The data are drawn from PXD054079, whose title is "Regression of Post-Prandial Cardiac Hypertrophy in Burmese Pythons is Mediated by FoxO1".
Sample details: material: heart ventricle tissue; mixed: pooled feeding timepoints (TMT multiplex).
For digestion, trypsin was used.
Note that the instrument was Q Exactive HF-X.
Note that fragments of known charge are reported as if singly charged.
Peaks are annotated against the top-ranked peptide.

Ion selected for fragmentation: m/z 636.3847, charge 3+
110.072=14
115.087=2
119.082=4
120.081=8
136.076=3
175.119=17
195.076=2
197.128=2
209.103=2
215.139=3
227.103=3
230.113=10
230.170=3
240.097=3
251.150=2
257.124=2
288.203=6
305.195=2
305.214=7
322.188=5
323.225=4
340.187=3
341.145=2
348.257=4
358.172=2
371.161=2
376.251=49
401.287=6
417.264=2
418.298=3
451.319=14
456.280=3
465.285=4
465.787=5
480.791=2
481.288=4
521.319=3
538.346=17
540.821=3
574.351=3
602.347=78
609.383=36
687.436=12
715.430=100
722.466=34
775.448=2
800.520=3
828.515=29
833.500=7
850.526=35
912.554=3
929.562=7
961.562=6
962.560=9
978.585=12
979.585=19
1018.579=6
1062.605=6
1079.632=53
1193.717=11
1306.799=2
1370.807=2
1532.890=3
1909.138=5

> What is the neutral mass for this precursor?
That works out to 1906.132 Da: (m/z − 1.00728) × 3.

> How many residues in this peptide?
14 residues long.

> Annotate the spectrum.
175.119	y1 +R
288.203	y2 +L
401.287	y3 +L
538.346	y4 +H
609.383	y5 +A
305.195	y5^2
722.466	y6 +L
850.526	y7 +Q
978.585	y8 +Q
1079.632	y9 +T
376.251	b1 +[TMTpro]-A
602.347	b3 +PE
715.430	b4 +L
828.515	b5 +I
929.562	b6 +T
521.319	y4-NH3
833.500	y7-NH3
961.562	y8-NH3
1062.605	y9-NH3
348.257	a1
574.351	a3
687.436	a4
800.520	a5
197.128	internal-IT-H2O
209.103	internal-AH
215.139	internal-IT
227.103	internal-PE
230.113	internal-TQ
251.150	internal-HL
257.124	internal-QQ
322.188	internal-LAH
340.187	internal-PEL
358.172	internal-TQQ
456.280	internal-LITQ
110.072	H immonium
305.214	tag ion

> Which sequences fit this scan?
[TMTpro]-APELITQQLAHLLR (high)